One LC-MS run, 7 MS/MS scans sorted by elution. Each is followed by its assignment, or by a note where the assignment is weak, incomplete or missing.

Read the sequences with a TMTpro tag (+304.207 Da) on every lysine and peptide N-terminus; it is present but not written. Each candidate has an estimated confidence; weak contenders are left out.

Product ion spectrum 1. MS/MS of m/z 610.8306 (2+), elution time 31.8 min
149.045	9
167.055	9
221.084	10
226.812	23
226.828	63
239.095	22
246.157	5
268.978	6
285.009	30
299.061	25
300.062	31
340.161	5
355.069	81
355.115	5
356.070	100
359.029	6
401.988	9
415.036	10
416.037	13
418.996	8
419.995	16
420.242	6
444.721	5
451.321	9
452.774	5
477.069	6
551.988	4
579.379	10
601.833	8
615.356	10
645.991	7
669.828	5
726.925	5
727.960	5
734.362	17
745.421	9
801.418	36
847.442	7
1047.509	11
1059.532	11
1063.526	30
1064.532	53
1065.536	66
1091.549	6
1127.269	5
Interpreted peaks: 615.356: y5, 801.418: y7, 420.242: b1, 734.362: b4, 847.442: b5, 601.833: p-H2O++
Plausible peptides:
1. DGEQLAQR, probability 60%

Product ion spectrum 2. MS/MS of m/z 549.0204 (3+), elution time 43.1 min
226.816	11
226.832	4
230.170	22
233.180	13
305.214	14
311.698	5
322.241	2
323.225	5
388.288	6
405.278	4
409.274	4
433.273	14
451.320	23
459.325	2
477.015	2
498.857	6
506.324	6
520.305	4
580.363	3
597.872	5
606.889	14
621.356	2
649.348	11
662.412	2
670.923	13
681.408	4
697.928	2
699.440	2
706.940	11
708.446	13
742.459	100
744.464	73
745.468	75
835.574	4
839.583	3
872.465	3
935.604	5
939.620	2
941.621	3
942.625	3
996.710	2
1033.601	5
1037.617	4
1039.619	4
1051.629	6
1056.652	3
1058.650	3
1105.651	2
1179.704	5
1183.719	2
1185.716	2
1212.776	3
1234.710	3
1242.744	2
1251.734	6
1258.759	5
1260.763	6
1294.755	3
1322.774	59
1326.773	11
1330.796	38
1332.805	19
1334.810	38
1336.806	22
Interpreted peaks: no ion series assigned
Plausible peptides: no reliable match

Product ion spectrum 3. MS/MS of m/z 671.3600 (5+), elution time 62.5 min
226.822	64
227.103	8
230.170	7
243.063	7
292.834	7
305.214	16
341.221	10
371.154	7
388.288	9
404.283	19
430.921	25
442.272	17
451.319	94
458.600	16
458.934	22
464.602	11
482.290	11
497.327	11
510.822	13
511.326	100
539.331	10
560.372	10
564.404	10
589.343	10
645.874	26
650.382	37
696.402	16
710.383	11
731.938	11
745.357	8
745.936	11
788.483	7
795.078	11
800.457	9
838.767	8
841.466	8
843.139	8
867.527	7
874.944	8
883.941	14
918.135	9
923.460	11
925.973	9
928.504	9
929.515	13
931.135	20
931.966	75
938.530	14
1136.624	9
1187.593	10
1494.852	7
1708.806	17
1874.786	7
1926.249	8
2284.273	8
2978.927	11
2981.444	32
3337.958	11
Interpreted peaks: 451.319: y1, 564.404: y2, 931.966: y12++, 442.272: b1, 589.343: b2, 511.326: b3++, 341.221: b3+++, 645.874: b6++, 430.921: b6+++, 696.402: b7++, 464.602: b7+++, 745.936: b8++, 795.078: b15+++, 923.460: y12-NH3++, 227.103: internal PE, 371.154: internal PGDT, 305.214: cleaved tag
Plausible peptides:
1. HFKPGDTVPEMYRTDEYNIK, probability 90%
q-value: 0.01

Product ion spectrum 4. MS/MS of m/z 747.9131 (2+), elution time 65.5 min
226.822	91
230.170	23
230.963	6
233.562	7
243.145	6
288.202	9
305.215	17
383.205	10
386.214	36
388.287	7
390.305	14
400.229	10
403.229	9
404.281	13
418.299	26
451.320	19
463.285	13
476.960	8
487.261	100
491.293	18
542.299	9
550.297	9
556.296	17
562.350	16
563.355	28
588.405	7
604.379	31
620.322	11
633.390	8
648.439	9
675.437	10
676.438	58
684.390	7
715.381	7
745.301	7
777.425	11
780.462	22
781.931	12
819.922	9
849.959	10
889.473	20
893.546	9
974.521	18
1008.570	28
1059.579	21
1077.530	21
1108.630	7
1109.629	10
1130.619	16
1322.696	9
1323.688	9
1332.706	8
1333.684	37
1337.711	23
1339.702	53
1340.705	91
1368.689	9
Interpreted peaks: 400.229: y3, 487.261: y4, 715.381: y6, 1077.530: y9, 418.299: b1, 633.390: b3, 780.462: b4, 893.546: b5, 1008.570: b6, 383.205: y3-NH3, 390.305: a1, 305.215: cleaved tag
Plausible peptides:
1. ISQFIDSPQR, probability 80%

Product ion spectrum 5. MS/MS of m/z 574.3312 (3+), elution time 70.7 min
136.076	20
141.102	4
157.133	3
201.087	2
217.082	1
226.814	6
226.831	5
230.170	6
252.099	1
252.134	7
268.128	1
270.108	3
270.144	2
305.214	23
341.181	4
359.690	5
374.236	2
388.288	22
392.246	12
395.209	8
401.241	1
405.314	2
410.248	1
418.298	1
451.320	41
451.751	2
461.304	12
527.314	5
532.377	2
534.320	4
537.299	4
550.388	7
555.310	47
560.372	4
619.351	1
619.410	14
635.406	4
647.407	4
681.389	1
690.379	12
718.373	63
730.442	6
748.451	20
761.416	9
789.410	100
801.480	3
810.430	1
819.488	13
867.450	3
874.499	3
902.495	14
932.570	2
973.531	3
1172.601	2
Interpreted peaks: no ion series assigned
Plausible peptides: none found

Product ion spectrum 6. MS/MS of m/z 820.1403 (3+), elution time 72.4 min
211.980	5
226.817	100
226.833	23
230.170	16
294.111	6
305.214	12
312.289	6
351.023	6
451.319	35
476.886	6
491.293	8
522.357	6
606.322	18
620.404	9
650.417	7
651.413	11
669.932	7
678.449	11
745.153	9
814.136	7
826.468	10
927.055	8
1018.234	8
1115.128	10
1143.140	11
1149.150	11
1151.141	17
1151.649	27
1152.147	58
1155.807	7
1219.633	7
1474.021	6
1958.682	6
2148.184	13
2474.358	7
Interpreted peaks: 451.319: y1, 678.449: y3, 620.404: y5++, 669.932: y6++, 927.055: y11++, 491.293: b1, 606.322: b2, 1219.633: b8, 826.468: b9++, 814.136: p-H2O+++, 305.214: cleaved tag
Plausible peptides:
1. WDGLSQEVKEQVK, probability 90%
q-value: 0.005

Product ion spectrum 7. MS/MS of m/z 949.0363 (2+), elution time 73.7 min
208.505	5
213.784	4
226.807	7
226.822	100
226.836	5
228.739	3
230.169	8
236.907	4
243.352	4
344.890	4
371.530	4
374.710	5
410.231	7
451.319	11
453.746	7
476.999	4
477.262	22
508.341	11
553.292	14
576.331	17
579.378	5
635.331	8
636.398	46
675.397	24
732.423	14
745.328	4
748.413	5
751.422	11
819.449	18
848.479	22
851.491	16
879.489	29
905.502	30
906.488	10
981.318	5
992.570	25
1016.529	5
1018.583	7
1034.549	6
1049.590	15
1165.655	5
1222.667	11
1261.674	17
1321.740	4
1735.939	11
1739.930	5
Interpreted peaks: 451.319: y1, 508.341: y2, 579.378: y3, 879.489: y5, 992.570: y6, 905.502: b6, 1018.583: b7
Plausible peptides:
1. IDTAAELYHAGK, probability 65%

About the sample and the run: The protease here was trypsin. The spectra were recorded on Orbitrap Fusion Lumos.